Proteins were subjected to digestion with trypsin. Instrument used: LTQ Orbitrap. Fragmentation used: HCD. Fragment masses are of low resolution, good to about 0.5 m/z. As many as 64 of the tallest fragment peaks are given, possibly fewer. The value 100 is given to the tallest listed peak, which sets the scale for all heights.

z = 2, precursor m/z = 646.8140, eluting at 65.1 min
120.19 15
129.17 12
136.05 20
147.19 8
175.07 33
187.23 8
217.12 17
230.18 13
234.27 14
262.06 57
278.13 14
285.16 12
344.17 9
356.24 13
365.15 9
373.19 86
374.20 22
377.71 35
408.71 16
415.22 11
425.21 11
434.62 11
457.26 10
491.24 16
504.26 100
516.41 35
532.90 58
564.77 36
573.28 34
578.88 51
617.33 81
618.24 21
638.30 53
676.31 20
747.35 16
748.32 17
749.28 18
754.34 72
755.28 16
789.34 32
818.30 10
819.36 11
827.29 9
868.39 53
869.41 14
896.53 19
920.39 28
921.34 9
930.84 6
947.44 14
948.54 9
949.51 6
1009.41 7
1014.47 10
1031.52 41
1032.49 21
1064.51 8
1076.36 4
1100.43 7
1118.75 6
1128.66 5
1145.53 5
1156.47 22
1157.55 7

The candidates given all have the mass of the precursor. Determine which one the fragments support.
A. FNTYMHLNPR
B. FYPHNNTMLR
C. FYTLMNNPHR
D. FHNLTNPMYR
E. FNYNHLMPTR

E

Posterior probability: 99%
Fragment matches: 504.26 [y4]; 373.19 [y3]; 617.33 [y5]; 754.34 [y6]; 262.06 [b2]; 868.39 [y7]; 1031.52 [y8]; 516.41 [y8^2]; 377.71 [y6^2]; 573.28 [y9^2]; 175.07 [y1]; 789.34 [b6]; 920.39 [b7]; 374.20 [y3 13C]; 1032.49 [y8 13C]; 618.24 [y5 13C]; 676.31 [b5]; 136.05 [Imm-Y]; 755.28 [y6 13C]; 869.41 [y7 13C]; 356.24 [y3-17]; 434.62 [y7^2]; 425.21 [b3]; 1014.47 [y8-17]; 921.34 [b7 13C]; 1100.43 [b9-18]; 1145.53 [y9]